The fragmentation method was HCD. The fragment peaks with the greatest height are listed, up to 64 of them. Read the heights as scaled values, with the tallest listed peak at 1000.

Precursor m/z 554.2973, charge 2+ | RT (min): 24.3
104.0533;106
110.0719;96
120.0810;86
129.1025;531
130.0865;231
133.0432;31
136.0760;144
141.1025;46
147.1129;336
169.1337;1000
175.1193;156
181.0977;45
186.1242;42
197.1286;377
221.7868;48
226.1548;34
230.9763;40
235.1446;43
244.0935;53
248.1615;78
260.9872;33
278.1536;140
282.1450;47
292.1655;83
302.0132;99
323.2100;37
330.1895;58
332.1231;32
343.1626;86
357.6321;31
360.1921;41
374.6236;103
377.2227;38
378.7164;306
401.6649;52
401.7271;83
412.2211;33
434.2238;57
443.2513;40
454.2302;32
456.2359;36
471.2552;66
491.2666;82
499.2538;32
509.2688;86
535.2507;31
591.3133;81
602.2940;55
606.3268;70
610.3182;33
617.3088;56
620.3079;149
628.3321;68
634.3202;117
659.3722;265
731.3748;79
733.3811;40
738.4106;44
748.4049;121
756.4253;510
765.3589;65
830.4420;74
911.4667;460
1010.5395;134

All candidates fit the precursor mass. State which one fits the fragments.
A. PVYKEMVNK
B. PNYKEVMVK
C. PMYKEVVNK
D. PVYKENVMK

It is D, PVYKENVMK.

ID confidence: 99%
What each peak is: M immonium 104.0533; y1-H2O 129.1025; y1-NH3 130.0865; Y immonium 136.0760; y1 147.1129; a2 169.1337; b2 197.1286; int EN 244.0935; y2 278.1536; int YK 292.1655; int ENV 343.1626; b3 360.1921; y3 377.2227; y7 2+ 456.2359; int KENV 471.2552; y4 491.2666; int YKEN 535.2507; y5-H2O 602.2940; y5 620.3079; b6 731.3748; y6 748.4049; b7 830.4420; y7 911.4667; y8 1010.5395